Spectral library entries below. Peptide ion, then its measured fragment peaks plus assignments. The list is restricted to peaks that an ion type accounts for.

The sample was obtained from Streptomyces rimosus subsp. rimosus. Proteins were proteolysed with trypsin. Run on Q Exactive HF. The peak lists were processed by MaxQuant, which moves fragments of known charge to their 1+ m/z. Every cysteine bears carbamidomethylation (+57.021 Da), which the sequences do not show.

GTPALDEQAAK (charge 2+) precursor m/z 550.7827
84.05 14 immonium E-H2O
84.08 55 immonium K-NH3
86.10 100 immonium L/I
101.07 14 immonium Q
102.06 17 immonium E
129.10 83 y(1)-H2O
130.09 28 y(1)-NH3
131.08 28 a(2)
147.11 63 y(1)
159.08 22 b(2)
218.15 31 y(2)
289.19 17 y(3)
300.16 14 int(ALD)
661.32 44 y(6)
774.40 67 y(7)
845.44 74 y(8)
942.49 93 y(9)
Probability correct: 0.99